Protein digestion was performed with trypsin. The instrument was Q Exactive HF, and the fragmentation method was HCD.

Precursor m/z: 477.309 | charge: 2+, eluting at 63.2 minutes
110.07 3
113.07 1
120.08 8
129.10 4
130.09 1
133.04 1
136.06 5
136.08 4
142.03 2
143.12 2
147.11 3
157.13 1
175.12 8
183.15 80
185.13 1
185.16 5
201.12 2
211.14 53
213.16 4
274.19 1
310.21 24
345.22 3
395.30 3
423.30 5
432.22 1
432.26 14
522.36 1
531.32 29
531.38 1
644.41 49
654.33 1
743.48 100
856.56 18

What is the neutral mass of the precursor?
952.603 Da, found by subtracting 1.00728 from the m/z and multiplying the difference by 2.

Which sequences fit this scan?
PIVIVSAVR
Probability correct: 99%

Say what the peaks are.
y1+ 175.12, a2+ 183.15, int IV-CO 185.16, b2+ 211.14, int IV 213.16, y2+ 274.19, b3+ 310.21, y3+ 345.22, a4+ 395.30, b4+ 423.30, y4+ 432.26, b5+ 522.36, y5+ 531.32, y6+ 644.41, y7+ 743.48, y8+ 856.56

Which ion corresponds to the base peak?
What appears at m/z 743.48 is y7+, namely the last 7 residues (VIVSAVR), charge 1+.

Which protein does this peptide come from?
Probable acyl-CoA thiolase (PA2553, Q9I0T1), residues 6 to 14.

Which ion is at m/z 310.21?
At m/z 310.21 the ion is b3+, which denotes the first 3 residues (PIV), charge 1+.

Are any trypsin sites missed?
No.